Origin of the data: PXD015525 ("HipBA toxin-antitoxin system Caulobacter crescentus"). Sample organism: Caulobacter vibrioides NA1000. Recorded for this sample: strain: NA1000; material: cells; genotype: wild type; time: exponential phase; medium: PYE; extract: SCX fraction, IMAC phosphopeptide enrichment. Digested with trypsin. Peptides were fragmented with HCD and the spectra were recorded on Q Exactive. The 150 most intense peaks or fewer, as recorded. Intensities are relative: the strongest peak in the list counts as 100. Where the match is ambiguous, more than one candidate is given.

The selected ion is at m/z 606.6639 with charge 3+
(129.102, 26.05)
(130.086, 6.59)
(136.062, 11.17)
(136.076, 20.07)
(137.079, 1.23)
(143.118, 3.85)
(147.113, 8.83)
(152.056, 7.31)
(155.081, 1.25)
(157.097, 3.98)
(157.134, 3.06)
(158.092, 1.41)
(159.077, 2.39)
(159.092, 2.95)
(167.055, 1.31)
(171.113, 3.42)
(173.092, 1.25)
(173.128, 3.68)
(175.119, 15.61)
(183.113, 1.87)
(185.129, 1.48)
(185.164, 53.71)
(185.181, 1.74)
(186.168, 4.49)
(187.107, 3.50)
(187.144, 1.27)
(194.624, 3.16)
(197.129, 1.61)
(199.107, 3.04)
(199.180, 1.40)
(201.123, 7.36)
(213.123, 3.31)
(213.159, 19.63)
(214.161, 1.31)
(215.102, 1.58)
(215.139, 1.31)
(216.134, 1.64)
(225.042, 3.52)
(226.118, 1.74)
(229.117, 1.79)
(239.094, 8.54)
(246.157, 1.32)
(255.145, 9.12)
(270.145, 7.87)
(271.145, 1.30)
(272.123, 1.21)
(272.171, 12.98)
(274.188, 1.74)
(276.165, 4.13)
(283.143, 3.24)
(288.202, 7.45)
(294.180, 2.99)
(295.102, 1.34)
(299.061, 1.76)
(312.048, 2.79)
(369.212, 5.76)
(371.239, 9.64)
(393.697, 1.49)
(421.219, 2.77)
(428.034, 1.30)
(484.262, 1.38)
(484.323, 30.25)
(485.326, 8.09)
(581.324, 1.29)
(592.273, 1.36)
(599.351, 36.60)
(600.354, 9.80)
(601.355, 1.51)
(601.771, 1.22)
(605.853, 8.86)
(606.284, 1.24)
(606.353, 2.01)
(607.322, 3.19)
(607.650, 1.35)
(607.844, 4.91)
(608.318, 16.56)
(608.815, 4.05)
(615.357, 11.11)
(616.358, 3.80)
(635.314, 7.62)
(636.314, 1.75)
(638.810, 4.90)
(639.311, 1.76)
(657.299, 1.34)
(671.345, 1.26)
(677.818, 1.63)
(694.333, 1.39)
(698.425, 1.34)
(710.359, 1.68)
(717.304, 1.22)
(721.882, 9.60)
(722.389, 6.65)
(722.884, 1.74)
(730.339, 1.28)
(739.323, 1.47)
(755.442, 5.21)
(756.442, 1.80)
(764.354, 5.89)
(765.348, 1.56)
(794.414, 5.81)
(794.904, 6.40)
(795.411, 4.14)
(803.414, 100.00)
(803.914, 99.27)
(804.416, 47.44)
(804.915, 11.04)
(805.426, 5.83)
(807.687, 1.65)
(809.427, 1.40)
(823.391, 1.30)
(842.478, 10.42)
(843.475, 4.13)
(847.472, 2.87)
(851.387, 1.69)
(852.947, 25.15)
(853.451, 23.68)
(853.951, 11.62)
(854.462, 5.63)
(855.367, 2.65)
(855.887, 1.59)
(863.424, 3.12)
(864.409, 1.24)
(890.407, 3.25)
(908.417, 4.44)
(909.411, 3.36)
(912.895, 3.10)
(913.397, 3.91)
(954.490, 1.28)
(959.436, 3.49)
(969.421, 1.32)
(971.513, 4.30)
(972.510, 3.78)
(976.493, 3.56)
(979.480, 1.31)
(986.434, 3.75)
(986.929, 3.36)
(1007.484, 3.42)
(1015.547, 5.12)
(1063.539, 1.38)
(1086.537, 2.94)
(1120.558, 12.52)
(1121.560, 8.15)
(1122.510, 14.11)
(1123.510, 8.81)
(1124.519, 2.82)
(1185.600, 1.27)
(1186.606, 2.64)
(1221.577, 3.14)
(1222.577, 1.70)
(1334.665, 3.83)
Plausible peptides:
* IVYTRVDESGVDIVPR, 99%
Mods: none | Formula: C80H132N22O26 | Theoretical neutral mass: 1816.9683 Da | Error: +0.9 ppm | Explained intensity: 69% | Cleavages seen: 14 of 15 | Protein's organism: Caulobacter vibrioides | Precursor neutral mass: 1816.970 Da | Residues the ladder does not order: T4-R5
Ions assigned: [(175.119, "y1"), (272.171, "y2"), (371.239, "y3"), (484.323, "y4"), (599.351, "y5"), (698.425, "y6"), (755.442, "y7"), (842.478, "y8"), (971.513, "y9"), (1086.537, "y10"), (1185.600, "y11"), (721.882, "y13^2"), (803.414, "y14^2"), (852.947, "y15^2"), (213.159, "b2"), (847.472, "b7"), (1063.539, "b9"), (1120.558, "b10"), (1334.665, "b12"), (158.092, "y1-NH3"), (255.145, "y2-NH3"), (954.490, "y9-NH3"), (794.414, "y14-H2O^2"), (794.904, "y14-NH3^2"), (615.357, "b5-H2O"), (185.164, "a2"), (129.102, "GV-CO internal"), (157.097, "GV internal"), (187.107, "VD-CO internal"), (197.129, "VP internal"), (201.123, "DI-CO internal"), (215.102, "VD internal"), (229.117, "DI internal"), (272.123, "GVD internal"), (421.219, "YTR internal"), (136.076, "Y immonium"), (137.079, "Y immonium+i"), (186.168, "a2+i"), (214.161, "b2+i"), (485.326, "y4+i"), (600.354, "y5+i"), (601.355, "y5+2i"), (616.358, "b5-H2O+i"), (722.389, "y13^2+i"), (756.442, "y7+i"), (795.411, "y14-NH3^2+i"), (803.914, "y14^2+i"), (804.416, "y14^2+2i"), (804.915, "y14^2+3i"), (843.475, "y8+i"), (853.451, "y15^2+i"), (853.951, "y15^2+2i"), (972.510, "y9+i"), (1121.560, "b10+i")]